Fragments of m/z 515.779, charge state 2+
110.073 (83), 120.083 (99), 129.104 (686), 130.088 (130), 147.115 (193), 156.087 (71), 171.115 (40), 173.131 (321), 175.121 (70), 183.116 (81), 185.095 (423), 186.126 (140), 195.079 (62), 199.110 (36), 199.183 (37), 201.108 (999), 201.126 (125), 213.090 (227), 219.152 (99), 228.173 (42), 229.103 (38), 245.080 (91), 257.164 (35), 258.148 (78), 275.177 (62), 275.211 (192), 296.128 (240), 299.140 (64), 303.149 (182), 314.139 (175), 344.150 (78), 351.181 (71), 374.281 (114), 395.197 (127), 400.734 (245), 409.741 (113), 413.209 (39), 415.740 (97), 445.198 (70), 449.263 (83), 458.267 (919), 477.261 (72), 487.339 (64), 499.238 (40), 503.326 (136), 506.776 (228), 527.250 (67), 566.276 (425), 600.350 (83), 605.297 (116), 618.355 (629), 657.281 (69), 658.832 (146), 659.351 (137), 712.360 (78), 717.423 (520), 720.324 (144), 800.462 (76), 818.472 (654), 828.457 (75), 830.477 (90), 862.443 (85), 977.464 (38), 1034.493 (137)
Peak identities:
147.115	y1
275.211	y2
374.281	y3
503.326	y4
618.355	y5
717.423	y6
818.472	y7
409.741	y7++
458.267	y8++
213.090	b2
314.139	b3
413.209	b4
657.281	b6
129.104	y1-H2O
130.088	y1-NH3
800.462	y7-H2O
400.734	y7-H2O++
449.263	y8-H2O++
195.079	b2-H2O
296.128	b3-H2O
395.197	b4-H2O
185.095	a2
506.776	precursor-H2O++
171.115	int PT-CO
173.131	int TV-CO
183.116	int TV-H2O
199.110	int PT
201.126	int TV
228.173	int VK
245.080	int DE
344.150	int VDE
445.198	int TVDE
ID: DPTVDEVKK 99%
Chemical formula: C44H75N11O17 | Protein: Regulatory-associated protein of mTOR (RPTOR, Q8N122)

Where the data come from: Taxonomy: Homo sapiens. Fragmentation used: HCD.